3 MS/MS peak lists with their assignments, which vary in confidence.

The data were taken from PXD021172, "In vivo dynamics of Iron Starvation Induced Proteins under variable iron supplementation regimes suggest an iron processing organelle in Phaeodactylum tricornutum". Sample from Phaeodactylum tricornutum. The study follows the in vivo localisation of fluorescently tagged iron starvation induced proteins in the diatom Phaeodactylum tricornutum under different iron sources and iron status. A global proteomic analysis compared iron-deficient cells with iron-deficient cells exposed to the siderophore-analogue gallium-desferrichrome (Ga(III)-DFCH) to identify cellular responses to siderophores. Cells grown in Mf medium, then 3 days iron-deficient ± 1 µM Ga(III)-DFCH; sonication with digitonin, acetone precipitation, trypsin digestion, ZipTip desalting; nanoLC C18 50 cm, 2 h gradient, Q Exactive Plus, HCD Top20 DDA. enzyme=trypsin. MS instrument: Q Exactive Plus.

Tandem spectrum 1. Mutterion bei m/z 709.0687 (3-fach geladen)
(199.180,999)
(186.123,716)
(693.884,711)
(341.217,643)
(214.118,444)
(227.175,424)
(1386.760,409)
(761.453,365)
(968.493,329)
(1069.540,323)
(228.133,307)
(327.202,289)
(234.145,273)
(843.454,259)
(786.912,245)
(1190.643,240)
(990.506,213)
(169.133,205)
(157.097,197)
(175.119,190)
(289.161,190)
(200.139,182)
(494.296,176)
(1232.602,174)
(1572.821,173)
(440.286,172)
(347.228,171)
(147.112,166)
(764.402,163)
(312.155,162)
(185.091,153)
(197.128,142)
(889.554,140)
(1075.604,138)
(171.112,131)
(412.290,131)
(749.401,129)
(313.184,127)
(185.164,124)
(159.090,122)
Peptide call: IINVIGEPVDE[+57.0215]KGPIFLSK
Confidence: 0.80
Also possible: IINVIGEPVD[+57.0215]EKGPIFLSK - 0.10
These differ only in where the modification sits.
Taxon: Phaeodactylum tricornutum
Precursor neutral mass: 2124.184 Da
Annotated peaks, assuming the first:
(199.180,999) (a2)
(186.123,716) (KG internal)
(693.884,711) (y12²⁺)
(341.217,643) (b3)
(214.118,444) (NV internal)
(227.175,424) (b2)
(1386.760,409) (y12)
(761.453,365) (y7)
(968.493,329) (none)
(1069.540,323) (none)
(228.133,307) (IN internal)
(327.202,289) (INV internal)
(234.145,273) (y2)
(843.454,259) (y15²⁺)
(786.912,245) (y14²⁺)
(1190.643,240) (y10)
(990.506,213) (none)
(169.133,205) (PV-CO internal)
(157.097,197) (none)
(175.119,190) (none)
(289.161,190) (none)
(200.139,182) (IN-CO internal)
(494.296,176) (y4)
(1232.602,174) (none)
(1572.821,173) (y14)
(440.286,172) (b4)
(347.228,171) (y3)
(147.112,166) (y1)
(764.402,163) (none)
(312.155,162) (PVD internal)
(185.091,153) (none)
(197.128,142) (PV internal)
(889.554,140) (y8)
(1075.604,138) (y9)
(171.112,131) (IG internal)
(412.290,131) (a4)
(749.401,129) (y13-H2O²⁺)
(313.184,127) (none)
(185.164,124) (none)
(159.090,122) (none)

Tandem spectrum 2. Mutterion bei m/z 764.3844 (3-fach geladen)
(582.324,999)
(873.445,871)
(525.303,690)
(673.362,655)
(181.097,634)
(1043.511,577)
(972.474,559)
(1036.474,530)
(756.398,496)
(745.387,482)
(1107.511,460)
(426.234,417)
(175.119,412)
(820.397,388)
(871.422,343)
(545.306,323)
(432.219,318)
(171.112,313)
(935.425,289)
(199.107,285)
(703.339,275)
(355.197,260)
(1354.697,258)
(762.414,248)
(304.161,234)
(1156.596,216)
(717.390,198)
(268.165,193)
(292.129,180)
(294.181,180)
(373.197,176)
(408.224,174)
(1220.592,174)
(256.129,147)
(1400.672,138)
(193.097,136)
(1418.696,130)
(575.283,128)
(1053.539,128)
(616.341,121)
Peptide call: [+57.0215]-IPSAVGYQPTLATDM[+15.9949]GALQER
Confidence: 0.90
Modified residues: carbamidomethylation on the N-terminus and oxidation on M15
Precursor error: +2.2 ppm
Explained intensity: 93%
Taxon: Phaeodactylum tricornutum
Precursor neutral mass: 2290.131 Da
Annotated peaks:
(582.324,999) (b6)
(873.445,871) (b8)
(525.303,690) (b5)
(673.362,655) (y6)
(181.097,634) (PT-H2O internal)
(1043.511,577) (y10-CH4SO)
(972.474,559) (y9-CH4SO)
(1036.474,530) (y9)
(756.398,496) (y7-CH4SO)
(745.387,482) (b7)
(1107.511,460) (y10)
(426.234,417) (b4)
(175.119,412) (y1)
(820.397,388) (y7)
(871.422,343) (y8-CH4SO)
(545.306,323) (y4)
(432.219,318) (y3)
(171.112,313) (b1)
(935.425,289) (y8)
(199.107,285) (PT internal)
(703.339,275) (none)
(355.197,260) (b3)
(1354.697,258) (y13-CH4SO)
(762.414,248) (none)
(304.161,234) (y2)
(1156.596,216) (y11-CH4SO)
(717.390,198) (a7)
(268.165,193) (b2)
(292.129,180) (YQ internal)
(294.181,180) (none)
(373.197,176) (none)
(408.224,174) (b4-H2O)
(1220.592,174) (y11)
(256.129,147) (PSA internal)
(1400.672,138) (y13-H2O)
(193.097,136) (none)
(1418.696,130) (y13)
(575.283,128) (PSAVGY internal)
(1053.539,128) (b10-H2O)
(616.341,121) (y5)

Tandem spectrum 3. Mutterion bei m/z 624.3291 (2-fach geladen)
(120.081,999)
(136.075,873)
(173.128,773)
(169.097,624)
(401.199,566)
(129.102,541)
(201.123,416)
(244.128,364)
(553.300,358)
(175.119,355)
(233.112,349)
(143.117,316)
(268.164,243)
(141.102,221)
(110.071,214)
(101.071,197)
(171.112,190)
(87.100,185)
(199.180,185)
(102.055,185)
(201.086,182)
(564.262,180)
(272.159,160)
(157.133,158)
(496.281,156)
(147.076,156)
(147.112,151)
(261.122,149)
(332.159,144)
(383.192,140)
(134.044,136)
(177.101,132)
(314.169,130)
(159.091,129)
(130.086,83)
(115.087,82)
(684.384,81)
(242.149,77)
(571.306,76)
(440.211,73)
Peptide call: SIAELGIYPAVD
Confidence: 0.98
Modified residues: none
Precursor error: -0.7 ppm
Explained intensity: 45%
Taxon: Phaeodactylum tricornutum
Precursor neutral mass: 1246.644 Da
Specificity: one end was not made by the enzyme
Annotated peaks:
(120.081,999) (none)
(136.075,873) (imm. Y)
(173.128,773) (a2)
(169.097,624) (none)
(401.199,566) (b4)
(129.102,541) (none)
(201.123,416) (b2)
(244.128,364) (none)
(553.300,358) (b6-H2O)
(175.119,355) (none)
(233.112,349) (y2)
(143.117,316) (none)
(268.164,243) (PAV internal)
(141.102,221) (none)
(110.071,214) (none)
(101.071,197) (none)
(171.112,190) (none)
(87.100,185) (none)
(199.180,185) (none)
(102.055,185) (imm. E)
(201.086,182) (none)
(564.262,180) (y5)
(272.159,160) (b3)
(157.133,158) (none)
(496.281,156) (none)
(147.076,156) (none)
(147.112,151) (none)
(261.122,149) (none)
(332.159,144) (YPA internal)
(383.192,140) (b4-H2O)
(134.044,136) (y1)
(177.101,132) (none)
(314.169,130) (IAE internal)
(159.091,129) (none)
(130.086,83) (none)
(115.087,82) (none)
(684.384,81) (b7)
(242.149,77) (none)
(571.306,76) (b6)
(440.211,73) (none)